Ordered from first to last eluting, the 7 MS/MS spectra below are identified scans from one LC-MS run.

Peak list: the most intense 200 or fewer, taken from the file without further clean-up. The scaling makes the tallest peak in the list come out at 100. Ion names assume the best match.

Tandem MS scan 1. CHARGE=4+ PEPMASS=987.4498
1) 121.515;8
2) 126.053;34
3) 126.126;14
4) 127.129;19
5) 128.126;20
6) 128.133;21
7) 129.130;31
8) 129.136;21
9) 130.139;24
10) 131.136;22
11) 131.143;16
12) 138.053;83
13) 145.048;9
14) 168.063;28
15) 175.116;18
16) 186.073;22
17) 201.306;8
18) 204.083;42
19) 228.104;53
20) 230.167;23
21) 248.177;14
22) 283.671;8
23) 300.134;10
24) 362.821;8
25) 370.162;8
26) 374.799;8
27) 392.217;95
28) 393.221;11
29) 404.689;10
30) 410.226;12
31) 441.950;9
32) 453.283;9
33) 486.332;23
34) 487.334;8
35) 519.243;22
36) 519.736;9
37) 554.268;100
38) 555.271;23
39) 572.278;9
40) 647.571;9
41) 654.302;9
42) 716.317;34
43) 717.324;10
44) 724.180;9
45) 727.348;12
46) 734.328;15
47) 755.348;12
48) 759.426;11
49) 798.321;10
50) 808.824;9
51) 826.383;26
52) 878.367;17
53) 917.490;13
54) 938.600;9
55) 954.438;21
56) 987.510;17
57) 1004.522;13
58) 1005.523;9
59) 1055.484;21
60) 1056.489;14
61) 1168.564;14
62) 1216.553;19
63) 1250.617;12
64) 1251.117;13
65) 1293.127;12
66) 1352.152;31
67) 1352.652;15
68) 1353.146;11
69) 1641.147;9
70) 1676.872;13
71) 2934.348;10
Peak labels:
  126.126 tag reporter
  127.129 tag reporter
  128.126 tag reporter
  128.133 tag reporter
  129.130 tag reporter
  129.136 tag reporter
  130.139 tag reporter
  131.136 tag reporter
  131.143 tag reporter
  138.053 HexNAc fragment oxonium
  168.063 HexNAc-2H2O oxonium
  175.116 y1
  186.073 HexNAc-H2O oxonium
  204.083 HexNAc oxonium
  230.167 intact tag
  486.332 y4
  487.334 y4 M+1
  654.302 b3
  727.348 Y2++++
  755.348 b4
  759.426 y7
  826.383 b5
  917.490 y9
  954.438 b6
  1004.522 y10
  1005.523 y10 M+1
  1055.484 b7
  1056.489 b7 M+1
  1168.564 b8
  1250.617 b9-NH3
  1352.152 Y1++
  1352.652 Y1++ M+1
  1353.146 Y1++ M+2
Call: [+229.1629]-YTC[+57.0215]TAQTIVDNSSASADLVVR, glycosylated (about 1445 Da of glycan, composition uncertain), taking the precursor as the M+2 isotope peak
Chance of being right: 0.90
Not ruled out: nothing close

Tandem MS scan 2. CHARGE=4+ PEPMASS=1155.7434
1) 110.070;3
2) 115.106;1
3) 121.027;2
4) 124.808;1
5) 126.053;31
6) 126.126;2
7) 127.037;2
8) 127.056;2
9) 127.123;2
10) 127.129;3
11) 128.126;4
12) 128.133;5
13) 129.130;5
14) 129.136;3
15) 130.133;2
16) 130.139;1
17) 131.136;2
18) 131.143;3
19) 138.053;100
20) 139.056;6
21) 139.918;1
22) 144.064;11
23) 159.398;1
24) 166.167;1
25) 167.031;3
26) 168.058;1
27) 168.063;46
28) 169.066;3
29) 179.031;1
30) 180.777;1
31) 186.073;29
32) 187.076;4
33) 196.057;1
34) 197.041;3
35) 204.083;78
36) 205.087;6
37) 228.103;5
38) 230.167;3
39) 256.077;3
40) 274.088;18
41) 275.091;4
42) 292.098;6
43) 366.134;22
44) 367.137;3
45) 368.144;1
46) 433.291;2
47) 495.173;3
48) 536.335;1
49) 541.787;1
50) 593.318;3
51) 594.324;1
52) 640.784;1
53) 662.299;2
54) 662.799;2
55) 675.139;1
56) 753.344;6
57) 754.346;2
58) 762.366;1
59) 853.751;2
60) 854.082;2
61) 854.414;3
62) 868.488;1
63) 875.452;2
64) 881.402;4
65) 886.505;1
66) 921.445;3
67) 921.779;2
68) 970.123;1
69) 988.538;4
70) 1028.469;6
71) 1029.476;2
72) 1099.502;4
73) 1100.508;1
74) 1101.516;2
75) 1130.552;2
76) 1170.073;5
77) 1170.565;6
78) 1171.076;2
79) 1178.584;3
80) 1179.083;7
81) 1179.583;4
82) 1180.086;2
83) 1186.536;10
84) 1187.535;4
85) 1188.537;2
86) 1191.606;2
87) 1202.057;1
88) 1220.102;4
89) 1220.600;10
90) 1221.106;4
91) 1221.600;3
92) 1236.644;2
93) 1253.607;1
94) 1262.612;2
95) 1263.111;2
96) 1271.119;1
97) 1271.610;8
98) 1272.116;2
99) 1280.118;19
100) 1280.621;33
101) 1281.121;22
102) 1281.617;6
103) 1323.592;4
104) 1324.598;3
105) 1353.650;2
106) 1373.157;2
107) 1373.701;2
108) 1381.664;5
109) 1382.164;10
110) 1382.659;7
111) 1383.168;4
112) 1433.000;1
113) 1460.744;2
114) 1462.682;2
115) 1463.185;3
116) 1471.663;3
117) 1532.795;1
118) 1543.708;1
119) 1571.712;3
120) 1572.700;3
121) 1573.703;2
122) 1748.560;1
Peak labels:
  110.070 imm. H
  126.126 tag reporter
  127.123 tag reporter
  127.129 tag reporter
  128.126 tag reporter
  128.133 tag reporter
  129.130 tag reporter
  129.136 tag reporter
  130.133 tag reporter
  130.139 tag reporter
  131.136 tag reporter
  131.143 tag reporter
  138.053 HexNAc fragment oxonium
  139.056 HexNAc fragment oxonium M+1
  144.064 HexNAc fragment oxonium
  168.063 HexNAc-2H2O oxonium
  169.066 HexNAc-2H2O oxonium M+1
  186.073 HexNAc-H2O oxonium
  187.076 HexNAc-H2O oxonium M+1
  204.083 HexNAc oxonium
  205.087 HexNAc oxonium M+1
  230.167 intact tag
  366.134 HexHexNAc oxonium
  367.137 HexHexNAc oxonium M+1
  368.144 HexHexNAc oxonium M+2
  433.291 y2
  593.318 y3
  594.324 y3 M+1
  662.299 y9++
  662.799 y9++ M+1
  753.344 y4
  754.346 y4 M+1
  853.751 Y1+++
  854.082 Y1+++ M+1
  854.414 Y1+++ M+2
  881.402 y5
  886.505 b7
  921.445 Y2+++
  921.779 Y2+++ M+1
  970.123 Y2+Fuc+++
  1028.469 y6
  1029.476 y6 M+1
  1099.502 y7
  1100.508 y7 M+1
  1101.516 y7 M+2
  1178.584 Y0++
  1179.083 Y0++ M+1
  1179.583 Y0++ M+2
  1180.086 Y0++ M+3
  1186.536 y8
  1187.535 y8 M+1
  1188.537 y8 M+2
  1280.118 Y1++
  1280.621 Y1++ M+1
  1281.121 Y1++ M+2
  1281.617 Y1++ M+3
  1323.592 y9
  1324.598 y9 M+1
  1381.664 Y2++
  1382.164 Y2++ M+1
  1382.659 Y2++ M+2
  1383.168 Y2++ M+3
  1462.682 Y3++
  1463.185 Y3++ M+1
  1543.708 Y4++
  1571.712 y11
Call: [+229.1629]-GNGTLITFHSAFQC[+57.0215]C[+57.0215]GK[+229.1629] plus an N-glycan near 2264 Da; its composition is open
Chance of being right: 0.90
Not ruled out: nothing close

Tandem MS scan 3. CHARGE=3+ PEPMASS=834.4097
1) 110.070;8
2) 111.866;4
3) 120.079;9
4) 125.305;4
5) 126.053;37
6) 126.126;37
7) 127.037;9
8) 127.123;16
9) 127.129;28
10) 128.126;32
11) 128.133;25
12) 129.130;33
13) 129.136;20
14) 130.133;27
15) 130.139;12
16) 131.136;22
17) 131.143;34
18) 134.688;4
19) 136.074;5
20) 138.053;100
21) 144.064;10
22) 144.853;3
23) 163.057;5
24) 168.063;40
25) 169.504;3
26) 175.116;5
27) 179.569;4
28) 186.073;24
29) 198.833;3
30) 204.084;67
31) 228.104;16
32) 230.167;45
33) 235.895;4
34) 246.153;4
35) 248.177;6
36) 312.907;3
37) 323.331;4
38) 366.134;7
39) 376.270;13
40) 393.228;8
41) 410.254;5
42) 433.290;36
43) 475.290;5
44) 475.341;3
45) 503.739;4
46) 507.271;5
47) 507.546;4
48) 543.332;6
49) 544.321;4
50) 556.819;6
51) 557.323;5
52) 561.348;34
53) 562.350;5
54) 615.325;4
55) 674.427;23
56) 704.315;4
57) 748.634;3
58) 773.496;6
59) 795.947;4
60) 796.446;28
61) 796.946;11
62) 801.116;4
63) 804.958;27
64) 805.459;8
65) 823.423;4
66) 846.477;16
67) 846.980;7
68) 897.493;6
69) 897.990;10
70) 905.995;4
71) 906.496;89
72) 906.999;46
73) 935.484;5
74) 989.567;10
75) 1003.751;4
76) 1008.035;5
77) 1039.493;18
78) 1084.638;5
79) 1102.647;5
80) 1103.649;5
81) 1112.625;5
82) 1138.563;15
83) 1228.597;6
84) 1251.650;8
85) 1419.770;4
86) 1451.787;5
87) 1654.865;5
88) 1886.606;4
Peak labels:
  126.126 tag reporter
  127.123 tag reporter
  127.129 tag reporter
  128.126 tag reporter
  128.133 tag reporter
  129.130 tag reporter
  129.136 tag reporter
  130.133 tag reporter
  130.139 tag reporter
  131.136 tag reporter
  131.143 tag reporter
  136.074 imm. Y
  138.053 HexNAc fragment oxonium
  144.064 HexNAc fragment oxonium
  168.063 HexNAc-2H2O oxonium
  186.073 HexNAc-H2O oxonium
  204.084 HexNAc oxonium
  230.167 intact tag
  366.134 HexHexNAc oxonium
  376.270 y1
  393.228 b1
  433.290 y2
  507.271 b2
  544.321 y3-NH3
  561.348 y3
  562.350 y3 M+1
  674.427 y4
  773.496 y5
  804.958 Y0++
  805.459 Y0++ M+1
  906.496 Y1++
  906.999 Y1++ M+1
  989.567 y7
  1008.035 Y2++
  1084.638 y8-H2O
  1102.647 y8
  1103.649 y8 M+1
Call: [+229.1629]-YNLSEVLQGK[+229.1629], glycosylated (about 892 Da of glycan, composition uncertain)
Chance of being right: 0.90
Not ruled out: nothing close

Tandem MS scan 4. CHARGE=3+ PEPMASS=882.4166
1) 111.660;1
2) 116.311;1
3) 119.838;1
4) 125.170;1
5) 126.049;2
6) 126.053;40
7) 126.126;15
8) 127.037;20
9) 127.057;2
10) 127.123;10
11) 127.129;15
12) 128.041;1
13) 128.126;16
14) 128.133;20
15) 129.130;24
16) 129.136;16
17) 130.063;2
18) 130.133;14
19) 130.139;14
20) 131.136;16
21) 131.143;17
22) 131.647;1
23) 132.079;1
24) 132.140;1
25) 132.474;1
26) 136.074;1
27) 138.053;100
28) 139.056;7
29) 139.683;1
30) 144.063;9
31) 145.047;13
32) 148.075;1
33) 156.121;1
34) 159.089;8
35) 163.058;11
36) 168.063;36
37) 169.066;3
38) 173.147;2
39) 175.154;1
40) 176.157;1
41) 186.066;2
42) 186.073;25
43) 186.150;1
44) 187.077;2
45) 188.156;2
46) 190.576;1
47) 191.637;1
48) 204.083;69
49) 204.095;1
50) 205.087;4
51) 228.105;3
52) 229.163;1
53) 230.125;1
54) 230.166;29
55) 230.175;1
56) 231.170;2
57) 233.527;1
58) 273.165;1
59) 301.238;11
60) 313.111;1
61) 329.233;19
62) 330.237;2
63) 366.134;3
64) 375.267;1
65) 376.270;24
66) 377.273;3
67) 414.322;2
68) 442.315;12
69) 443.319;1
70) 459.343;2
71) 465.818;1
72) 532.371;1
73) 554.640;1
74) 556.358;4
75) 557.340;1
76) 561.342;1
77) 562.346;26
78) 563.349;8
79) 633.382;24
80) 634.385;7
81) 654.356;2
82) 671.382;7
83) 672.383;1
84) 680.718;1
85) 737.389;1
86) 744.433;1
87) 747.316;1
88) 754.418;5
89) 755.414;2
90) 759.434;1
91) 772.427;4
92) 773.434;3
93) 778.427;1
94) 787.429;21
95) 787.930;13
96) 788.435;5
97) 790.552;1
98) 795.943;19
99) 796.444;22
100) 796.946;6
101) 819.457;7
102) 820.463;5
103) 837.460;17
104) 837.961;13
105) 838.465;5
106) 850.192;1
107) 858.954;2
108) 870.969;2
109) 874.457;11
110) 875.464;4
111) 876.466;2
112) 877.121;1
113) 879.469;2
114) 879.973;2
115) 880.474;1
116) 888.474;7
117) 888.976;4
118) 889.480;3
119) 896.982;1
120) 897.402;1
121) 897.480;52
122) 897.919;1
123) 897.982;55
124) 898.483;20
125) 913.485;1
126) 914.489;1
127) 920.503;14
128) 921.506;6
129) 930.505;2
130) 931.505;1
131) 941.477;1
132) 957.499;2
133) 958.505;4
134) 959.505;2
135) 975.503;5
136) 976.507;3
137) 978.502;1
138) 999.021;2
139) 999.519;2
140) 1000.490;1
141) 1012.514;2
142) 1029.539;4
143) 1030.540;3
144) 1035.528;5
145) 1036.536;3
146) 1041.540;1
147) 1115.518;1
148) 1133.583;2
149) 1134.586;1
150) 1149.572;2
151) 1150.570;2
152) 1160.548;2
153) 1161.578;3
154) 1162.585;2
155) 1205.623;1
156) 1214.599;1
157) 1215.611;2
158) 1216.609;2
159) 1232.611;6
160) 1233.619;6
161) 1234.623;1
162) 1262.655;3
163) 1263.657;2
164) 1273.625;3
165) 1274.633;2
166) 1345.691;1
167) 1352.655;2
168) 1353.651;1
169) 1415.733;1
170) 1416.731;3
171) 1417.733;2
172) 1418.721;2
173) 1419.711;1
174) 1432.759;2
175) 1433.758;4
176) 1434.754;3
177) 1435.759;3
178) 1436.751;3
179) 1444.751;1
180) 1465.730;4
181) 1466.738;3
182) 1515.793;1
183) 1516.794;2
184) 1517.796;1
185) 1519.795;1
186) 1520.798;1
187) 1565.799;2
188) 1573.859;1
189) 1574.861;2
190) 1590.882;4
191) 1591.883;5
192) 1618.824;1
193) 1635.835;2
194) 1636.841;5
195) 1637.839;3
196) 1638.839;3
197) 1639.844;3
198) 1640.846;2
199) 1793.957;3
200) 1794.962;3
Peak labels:
  126.126 tag reporter
  127.123 tag reporter
  127.129 tag reporter
  128.126 tag reporter
  128.133 tag reporter
  129.130 tag reporter
  129.136 tag reporter
  130.133 tag reporter
  130.139 tag reporter
  131.136 tag reporter
  131.143 tag reporter
  138.053 HexNAc fragment oxonium
  139.056 HexNAc fragment oxonium M+1
  144.063 HexNAc fragment oxonium
  159.089 imm. W
  168.063 HexNAc-2H2O oxonium
  169.066 HexNAc-2H2O oxonium M+1
  186.073 HexNAc-H2O oxonium
  187.077 HexNAc-H2O oxonium M+1
  204.083 HexNAc oxonium
  205.087 HexNAc oxonium M+1
  230.166 intact tag
  231.170 intact tag M+1
  273.165 y2-NH3++
  301.238 a1
  329.233 b1
  330.237 b1 M+1
  366.134 HexHexNAc oxonium
  376.270 y1
  377.273 y1 M+1
  414.322 a2
  442.315 b2
  443.319 b2 M+1
  556.358 b3
  562.346 y2
  563.349 y2 M+1
  633.382 y3
  634.385 y3 M+1
  654.356 b4-NH3
  671.382 b4
  672.383 b4 M+1
  744.433 a5
  754.418 b5-H2O
  755.414 b5-H2O M+1
  772.427 b5
  773.434 b5 M+1
  795.943 Y0++
  796.444 Y0++ M+1
  796.946 Y0++ M+2
  819.457 y4
  820.463 y4 M+1
  897.480 Y1++
  897.982 Y1++ M+1
  898.483 Y1++ M+2
  920.503 y5
  921.506 y5 M+1
  930.505 a6
  931.505 a6 M+1
  941.477 b6-NH3
  958.505 b6
  959.505 b6 M+1
  999.021 Y2++
  999.519 Y2++ M+1
  1012.514 b7-NH3
  1029.539 b7
  1030.540 b7 M+1
  1035.528 y6
  1036.536 y6 M+1
  1149.572 y7
  1150.570 y7 M+1
  1262.655 y8
  1263.657 y8 M+1
  1590.882 Y0
  1591.883 Y0 M+1
  1793.957 Y1
  1794.962 Y1 M+1
Call: [+229.1629]-VINDTWAWK[+229.1629] carrying about 1054 Da of N-glycan of unsettled composition
Chance of being right: 0.90
Not ruled out: nothing close

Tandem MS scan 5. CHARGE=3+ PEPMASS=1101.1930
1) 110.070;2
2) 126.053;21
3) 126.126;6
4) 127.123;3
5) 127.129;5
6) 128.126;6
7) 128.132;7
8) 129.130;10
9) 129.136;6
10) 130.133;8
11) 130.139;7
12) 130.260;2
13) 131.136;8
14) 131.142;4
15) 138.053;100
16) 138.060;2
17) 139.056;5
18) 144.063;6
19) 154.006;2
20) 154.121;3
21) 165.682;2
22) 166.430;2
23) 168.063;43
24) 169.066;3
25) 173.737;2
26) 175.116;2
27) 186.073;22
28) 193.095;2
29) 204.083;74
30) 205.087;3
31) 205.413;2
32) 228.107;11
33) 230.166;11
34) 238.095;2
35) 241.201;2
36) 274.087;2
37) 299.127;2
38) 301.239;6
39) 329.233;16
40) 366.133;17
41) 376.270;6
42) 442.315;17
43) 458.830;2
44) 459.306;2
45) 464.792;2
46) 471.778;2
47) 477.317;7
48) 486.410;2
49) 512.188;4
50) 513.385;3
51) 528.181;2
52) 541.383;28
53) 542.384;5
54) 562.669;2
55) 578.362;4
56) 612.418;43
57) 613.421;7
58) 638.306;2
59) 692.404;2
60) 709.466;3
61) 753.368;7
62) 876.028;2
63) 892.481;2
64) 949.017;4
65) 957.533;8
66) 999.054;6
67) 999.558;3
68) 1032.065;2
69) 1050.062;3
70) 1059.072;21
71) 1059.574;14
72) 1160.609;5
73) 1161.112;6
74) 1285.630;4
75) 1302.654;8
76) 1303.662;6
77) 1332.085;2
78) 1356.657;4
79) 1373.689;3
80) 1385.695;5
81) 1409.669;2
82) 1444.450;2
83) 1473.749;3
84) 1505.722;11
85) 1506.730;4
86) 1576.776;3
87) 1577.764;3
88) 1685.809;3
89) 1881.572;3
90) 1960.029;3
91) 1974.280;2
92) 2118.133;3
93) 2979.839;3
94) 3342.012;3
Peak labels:
  126.126 tag reporter
  127.123 tag reporter
  127.129 tag reporter
  128.126 tag reporter
  128.132 tag reporter
  129.130 tag reporter
  129.136 tag reporter
  130.133 tag reporter
  130.139 tag reporter
  131.136 tag reporter
  131.142 tag reporter
  138.053 HexNAc fragment oxonium
  139.056 HexNAc fragment oxonium M+1
  144.063 HexNAc fragment oxonium
  168.063 HexNAc-2H2O oxonium
  169.066 HexNAc-2H2O oxonium M+1
  186.073 HexNAc-H2O oxonium
  204.083 HexNAc oxonium
  205.087 HexNAc oxonium M+1
  230.166 intact tag
  301.239 a1
  329.233 b1
  366.133 HexHexNAc oxonium
  376.270 y1
  442.315 b2
  459.306 y2-H2O
  477.317 y2
  512.188 HexHexNAcFuc oxonium
  541.383 b3
  542.384 b3 M+1
  578.362 y3
  612.418 b4
  613.421 b4 M+1
  692.404 y4
  892.481 y6
  957.533 Y0++
  1059.072 Y1++
  1059.574 Y1++ M+1
  1160.609 Y2++
  1161.112 Y2++ M+1
  1285.630 y10-NH3
  1302.654 y10
  1303.662 y10 M+1
  1373.689 y11
Call: [+229.1629]-VLVAPPSEEANTTK[+229.1629] with an N-glycan of about 1387 Da, composition not settled
Chance of being right: 0.90
Not ruled out: nothing close

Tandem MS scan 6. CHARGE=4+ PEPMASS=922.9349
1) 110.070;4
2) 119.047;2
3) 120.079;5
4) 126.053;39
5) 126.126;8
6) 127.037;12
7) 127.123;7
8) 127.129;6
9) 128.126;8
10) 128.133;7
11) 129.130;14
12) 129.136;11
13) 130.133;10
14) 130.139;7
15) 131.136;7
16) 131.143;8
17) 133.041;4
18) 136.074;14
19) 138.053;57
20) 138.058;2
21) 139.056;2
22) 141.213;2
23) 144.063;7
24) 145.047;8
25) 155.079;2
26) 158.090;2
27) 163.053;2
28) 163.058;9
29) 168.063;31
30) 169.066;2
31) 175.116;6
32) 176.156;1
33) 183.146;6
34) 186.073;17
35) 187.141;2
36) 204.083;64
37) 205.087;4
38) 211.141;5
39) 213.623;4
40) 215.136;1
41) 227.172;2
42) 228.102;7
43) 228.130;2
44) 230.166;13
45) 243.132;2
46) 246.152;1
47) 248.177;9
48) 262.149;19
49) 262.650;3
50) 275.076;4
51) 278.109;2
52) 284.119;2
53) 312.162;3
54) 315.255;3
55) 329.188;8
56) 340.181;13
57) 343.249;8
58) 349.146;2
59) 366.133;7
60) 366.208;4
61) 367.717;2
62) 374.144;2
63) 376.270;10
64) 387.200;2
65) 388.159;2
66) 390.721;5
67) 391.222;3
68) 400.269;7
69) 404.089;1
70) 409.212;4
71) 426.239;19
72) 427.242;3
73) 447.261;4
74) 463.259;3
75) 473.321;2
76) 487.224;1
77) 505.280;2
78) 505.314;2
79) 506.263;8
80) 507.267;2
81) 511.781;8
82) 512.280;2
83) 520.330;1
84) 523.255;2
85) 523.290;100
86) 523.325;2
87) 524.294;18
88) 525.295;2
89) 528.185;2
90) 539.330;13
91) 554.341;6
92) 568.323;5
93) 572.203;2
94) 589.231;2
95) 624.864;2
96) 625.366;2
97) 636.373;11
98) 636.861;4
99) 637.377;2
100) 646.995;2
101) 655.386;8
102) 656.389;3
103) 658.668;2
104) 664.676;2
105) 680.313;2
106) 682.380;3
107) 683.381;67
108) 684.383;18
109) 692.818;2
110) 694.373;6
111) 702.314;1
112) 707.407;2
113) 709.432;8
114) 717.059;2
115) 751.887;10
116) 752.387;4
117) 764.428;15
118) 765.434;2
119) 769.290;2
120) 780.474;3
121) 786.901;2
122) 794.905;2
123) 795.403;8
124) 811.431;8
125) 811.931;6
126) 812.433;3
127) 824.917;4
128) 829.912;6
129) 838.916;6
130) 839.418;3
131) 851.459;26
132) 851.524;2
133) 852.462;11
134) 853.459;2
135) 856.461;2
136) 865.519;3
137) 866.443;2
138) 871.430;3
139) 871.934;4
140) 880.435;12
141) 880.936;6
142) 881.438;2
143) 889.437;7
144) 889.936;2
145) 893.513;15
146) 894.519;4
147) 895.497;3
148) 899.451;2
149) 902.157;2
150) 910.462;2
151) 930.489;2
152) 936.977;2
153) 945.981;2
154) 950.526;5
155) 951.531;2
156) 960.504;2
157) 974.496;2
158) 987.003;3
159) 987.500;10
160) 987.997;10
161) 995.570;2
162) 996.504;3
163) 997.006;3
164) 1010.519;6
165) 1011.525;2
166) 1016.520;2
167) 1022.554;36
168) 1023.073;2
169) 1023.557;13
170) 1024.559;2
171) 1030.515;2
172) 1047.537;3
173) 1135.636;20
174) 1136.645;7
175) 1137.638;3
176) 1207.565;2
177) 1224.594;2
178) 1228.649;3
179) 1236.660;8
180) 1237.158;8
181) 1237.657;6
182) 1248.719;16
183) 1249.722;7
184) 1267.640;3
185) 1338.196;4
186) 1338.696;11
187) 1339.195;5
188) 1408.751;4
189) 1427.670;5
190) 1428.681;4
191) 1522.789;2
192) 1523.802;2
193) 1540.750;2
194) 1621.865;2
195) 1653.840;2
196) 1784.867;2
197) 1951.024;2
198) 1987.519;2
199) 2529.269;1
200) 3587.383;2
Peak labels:
  126.126 tag reporter
  127.123 tag reporter
  127.129 tag reporter
  128.126 tag reporter
  128.133 tag reporter
  129.130 tag reporter
  129.136 tag reporter
  130.133 tag reporter
  130.139 tag reporter
  131.136 tag reporter
  131.143 tag reporter
  133.041 imm. C(cam)
  138.053 HexNAc fragment oxonium
  139.056 HexNAc fragment oxonium M+1
  144.063 HexNAc fragment oxonium
  155.079 internal GP
  158.090 y1-NH3
  168.063 HexNAc-2H2O oxonium
  169.066 HexNAc-2H2O oxonium M+1
  175.116 y1
  183.146 internal PL-CO
  186.073 HexNAc-H2O oxonium
  204.083 HexNAc oxonium
  205.087 HexNAc oxonium M+1
  211.141 internal PL
  213.623 y4++
  215.136 internal LE-CO
  227.172 internal LL
  230.166 intact tag
  243.132 internal LE
  262.149 y5++
  262.650 y5++ M+1
  275.076 internal C[+57.0215]N
  284.119 internal PGE
  312.162 y3-NH3
  315.255 a1
  329.188 y3
  340.181 internal EPL
  343.249 b1
  366.133 HexHexNAc oxonium
  374.144 internal C[+57.0215]NV
  387.200 internal LLC[+57.0215]
  388.159 internal LC[+57.0215]N
  400.269 b2
  409.212 y4-NH3
  426.239 y4
  427.242 y4 M+1
  487.224 internal LC[+57.0215]NV
  506.263 y5-NH3
  507.267 y5-NH3 M+1
  523.290 y5
  524.294 y5 M+1
  525.295 y5 M+2
  554.341 b4
  636.373 y6
  637.377 y6 M+1
  655.386 a5
  656.389 a5 M+1
  683.381 b5
  684.383 b5 M+1
  707.407 y7
  764.428 y8
  765.434 y8 M+1
  851.459 y9
  852.462 y9 M+1
  853.459 y9 M+2
  865.519 a7
  893.513 b7
  894.519 b7 M+1
  950.526 y10
  951.531 y10 M+1
  1022.554 b8
  1023.557 b8 M+1
  1024.559 b8 M+2
  1135.636 b9
  1136.645 b9 M+1
  1224.594 y12
  1236.660 Y0++
  1237.158 Y0++ M+1
  1237.657 Y0++ M+2
  1248.719 b10
  1249.722 b10 M+1
  1338.196 Y1++
  1338.696 Y1++ M+1
  1339.195 Y1++ M+2
  1408.751 b11
  1522.789 b12
  1523.802 b12 M+1
  1621.865 b13
Call: [+229.1629]-IGPGEPLELLC[+57.0215]NVSGALPPPGR plus an N-glycan near 1216 Da; its composition is open
Chance of being right: 0.90
Not ruled out: nothing close

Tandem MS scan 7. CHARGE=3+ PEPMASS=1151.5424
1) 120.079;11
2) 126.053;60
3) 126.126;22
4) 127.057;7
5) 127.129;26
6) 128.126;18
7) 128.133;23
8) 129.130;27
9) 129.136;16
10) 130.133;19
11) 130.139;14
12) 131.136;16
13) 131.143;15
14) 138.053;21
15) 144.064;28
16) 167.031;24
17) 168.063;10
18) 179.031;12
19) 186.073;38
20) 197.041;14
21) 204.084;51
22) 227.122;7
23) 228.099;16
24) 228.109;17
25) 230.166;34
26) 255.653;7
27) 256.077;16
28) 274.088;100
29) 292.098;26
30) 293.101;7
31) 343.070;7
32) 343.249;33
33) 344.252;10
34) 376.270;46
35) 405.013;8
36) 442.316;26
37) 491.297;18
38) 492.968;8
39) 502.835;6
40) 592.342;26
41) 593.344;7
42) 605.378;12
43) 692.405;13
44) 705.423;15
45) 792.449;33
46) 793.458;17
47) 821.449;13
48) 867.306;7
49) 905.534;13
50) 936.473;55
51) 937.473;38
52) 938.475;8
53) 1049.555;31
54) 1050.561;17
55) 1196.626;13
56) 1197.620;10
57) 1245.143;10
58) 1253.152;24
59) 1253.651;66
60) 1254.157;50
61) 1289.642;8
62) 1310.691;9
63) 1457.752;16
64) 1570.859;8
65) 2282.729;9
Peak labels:
  120.079 imm. F
  126.126 tag reporter
  127.129 tag reporter
  128.126 tag reporter
  128.133 tag reporter
  129.130 tag reporter
  129.136 tag reporter
  130.133 tag reporter
  130.139 tag reporter
  131.136 tag reporter
  131.143 tag reporter
  138.053 HexNAc fragment oxonium
  144.064 HexNAc fragment oxonium
  168.063 HexNAc-2H2O oxonium
  186.073 HexNAc-H2O oxonium
  204.084 HexNAc oxonium
  230.166 intact tag
  274.088 NeuAc-H2O oxonium
  292.098 NeuAc oxonium
  293.101 NeuAc oxonium M+1
  343.249 b1
  344.252 b1 M+1
  376.270 y1
  442.316 b2
  491.297 y2
  592.342 y3
  593.344 y3 M+1
  605.378 b3
  692.405 b4
  705.423 y4
  793.458 a5
  821.449 b5
  905.534 y6
  936.473 b6
  937.473 b6 M+1
  938.475 b6 M+2
  1049.555 b7
  1050.561 b7 M+1
  1196.626 b8
  1197.620 b8 M+1
  1253.152 Y0++
  1253.651 Y0++ M+1
  1254.157 Y0++ M+2
Call: [+229.1629]-LVYSEDIFSSTEISITDK[+229.1629] and O-linked sugar of composition HexNAc1Hex1NeuAc2 (+947.323 Da), position not fixed by the fragments
Chance of being right: 0.90
Not ruled out: nothing close

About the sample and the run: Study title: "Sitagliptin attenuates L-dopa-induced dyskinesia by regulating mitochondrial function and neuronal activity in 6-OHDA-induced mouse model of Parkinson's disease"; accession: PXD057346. In terms of species, the sample is from Mus musculus. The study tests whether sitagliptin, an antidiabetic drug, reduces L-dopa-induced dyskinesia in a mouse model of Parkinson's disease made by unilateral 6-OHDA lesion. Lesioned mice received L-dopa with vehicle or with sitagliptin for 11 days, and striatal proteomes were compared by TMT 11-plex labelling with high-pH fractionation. Conditions of this sample: run type: fraction series; material: striatum; mixed conditions: vehicle + L-dopa and sitagliptin + L-dopa; fraction: fraction 11. Enzyme used for proteolysis: trypsin. The peptide ions were fragmented by HCD; the mass spectrometer was Orbitrap Exploris 240.